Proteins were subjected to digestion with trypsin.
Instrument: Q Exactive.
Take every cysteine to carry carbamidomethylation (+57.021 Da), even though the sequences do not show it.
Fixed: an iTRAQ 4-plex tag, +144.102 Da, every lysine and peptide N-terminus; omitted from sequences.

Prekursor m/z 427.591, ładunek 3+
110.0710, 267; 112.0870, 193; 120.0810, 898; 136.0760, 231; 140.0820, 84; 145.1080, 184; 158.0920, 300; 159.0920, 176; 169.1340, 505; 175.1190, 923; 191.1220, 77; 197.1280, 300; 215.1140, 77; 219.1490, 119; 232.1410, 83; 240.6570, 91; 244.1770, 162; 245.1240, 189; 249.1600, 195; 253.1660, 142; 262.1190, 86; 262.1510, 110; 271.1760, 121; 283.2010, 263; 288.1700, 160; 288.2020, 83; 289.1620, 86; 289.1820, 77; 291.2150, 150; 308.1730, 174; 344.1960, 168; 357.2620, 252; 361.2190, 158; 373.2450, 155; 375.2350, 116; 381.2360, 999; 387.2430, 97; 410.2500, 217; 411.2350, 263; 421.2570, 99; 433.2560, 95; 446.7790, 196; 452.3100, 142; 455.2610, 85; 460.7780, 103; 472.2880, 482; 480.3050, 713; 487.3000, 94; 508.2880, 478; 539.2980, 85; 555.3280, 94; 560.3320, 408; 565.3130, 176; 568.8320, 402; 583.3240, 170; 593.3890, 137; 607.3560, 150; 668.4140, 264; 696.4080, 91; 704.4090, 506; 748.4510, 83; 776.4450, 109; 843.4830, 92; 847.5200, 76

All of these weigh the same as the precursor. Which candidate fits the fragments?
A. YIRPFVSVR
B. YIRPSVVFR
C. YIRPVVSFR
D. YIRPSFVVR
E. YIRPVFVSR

Option E: YIRPVFVSR. Matched b and y ions stand at 10 for A, 7 for B, 9 for C, 7 for D and 12 for E.

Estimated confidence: 0.99
Peak annotations:
175.12 → y1
120.08 → immonium F
704.41 → y6
508.29 → y4
560.33 → b3-17
158.09 → y1-17
136.08 → immonium Y
112.09 → immonium R-17
245.12 → y2-17
145.11 → tag ion
308.17 → b1
344.20 → y3-17
361.22 → y3
607.36 → y5
262.15 → y2
460.78 → b6^2
421.26 → b2
387.24 → b5^2
487.30 → y8^2
843.48 → y7-17
289.18 → b3^2